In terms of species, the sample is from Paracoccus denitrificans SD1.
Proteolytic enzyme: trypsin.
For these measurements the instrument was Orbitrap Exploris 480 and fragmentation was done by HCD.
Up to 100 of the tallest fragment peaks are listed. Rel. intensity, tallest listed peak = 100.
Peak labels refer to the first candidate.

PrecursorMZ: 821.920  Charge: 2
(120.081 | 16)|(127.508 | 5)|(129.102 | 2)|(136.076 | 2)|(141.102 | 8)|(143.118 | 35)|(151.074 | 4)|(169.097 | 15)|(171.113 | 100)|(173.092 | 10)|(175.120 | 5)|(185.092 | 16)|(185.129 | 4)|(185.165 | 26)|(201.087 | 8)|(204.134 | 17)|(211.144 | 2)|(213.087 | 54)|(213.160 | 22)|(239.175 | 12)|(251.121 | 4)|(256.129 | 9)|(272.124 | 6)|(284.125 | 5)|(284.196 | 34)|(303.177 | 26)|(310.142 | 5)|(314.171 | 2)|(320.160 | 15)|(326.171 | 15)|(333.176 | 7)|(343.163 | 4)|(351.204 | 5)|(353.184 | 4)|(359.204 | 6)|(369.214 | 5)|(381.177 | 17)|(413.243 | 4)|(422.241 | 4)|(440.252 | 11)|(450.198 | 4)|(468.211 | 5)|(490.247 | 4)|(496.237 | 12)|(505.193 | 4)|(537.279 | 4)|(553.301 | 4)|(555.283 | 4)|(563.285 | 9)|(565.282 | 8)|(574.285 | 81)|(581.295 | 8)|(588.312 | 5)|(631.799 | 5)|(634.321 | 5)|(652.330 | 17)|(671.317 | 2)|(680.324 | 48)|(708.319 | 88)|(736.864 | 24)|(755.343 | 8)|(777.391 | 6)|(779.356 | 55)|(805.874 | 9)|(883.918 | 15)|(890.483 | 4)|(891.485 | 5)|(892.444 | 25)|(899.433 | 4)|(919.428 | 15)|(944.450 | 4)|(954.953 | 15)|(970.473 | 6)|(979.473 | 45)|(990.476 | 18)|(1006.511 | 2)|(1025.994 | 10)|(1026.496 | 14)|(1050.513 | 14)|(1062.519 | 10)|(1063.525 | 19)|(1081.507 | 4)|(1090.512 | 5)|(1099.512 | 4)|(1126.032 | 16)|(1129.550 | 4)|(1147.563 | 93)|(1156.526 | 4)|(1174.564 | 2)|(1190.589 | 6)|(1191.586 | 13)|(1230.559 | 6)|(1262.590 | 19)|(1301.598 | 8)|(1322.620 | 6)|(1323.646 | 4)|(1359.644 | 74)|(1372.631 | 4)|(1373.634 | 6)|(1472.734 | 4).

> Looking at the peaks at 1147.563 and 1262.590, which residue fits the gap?
Spacing 115.027 -> aspartate (D), residue mass 115.027.

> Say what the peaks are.
b2 171.11
y11 1147.56
y6 708.32
y11(2+) 574.29
y13 1359.64
y7 779.36
int. PD 213.09
y13(2+) 680.32
y9 979.47
a2 143.12
b3 284.20
int. VL-CO 185.17
y8 892.44
y14(2+) 736.86
int. VL 213.16
y12 1262.59
int. PDPA 381.18
y2 204.13
int. PD-CO 185.09
int. PA 169.10
int. LPD 326.17
y10 1050.51
y4 496.24
int. PASLA 440.25
int. PAS 256.13
int. PA-CO 141.10
int. PDPASL 581.30
y11-H2O(2+) 565.28
y3 333.18
y15-H2O(2+) 777.39
int. PDP 310.14
int. PASL 369.21
int. PDPAS 468.21
int. DPA 284.13
y12(2+) 631.80
int. LA 185.13
y14 1472.73
int. PDYE 505.19
y11-H2O 1129.55
y1-H2O 129.10
y13-H2O(2+) 671.32
imm. Y 136.08
int. LP 211.14

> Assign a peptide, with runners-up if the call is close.
#1 AVLPDPASLAPDYEGK 99%
Probable co-eluting peptide: TAFMQGDLSTVMSPR [z=2] - b2 173.09, y1 175.12, b3 320.16, y3 359.20, y4 490.25, y10 1062.52, y11 1190.59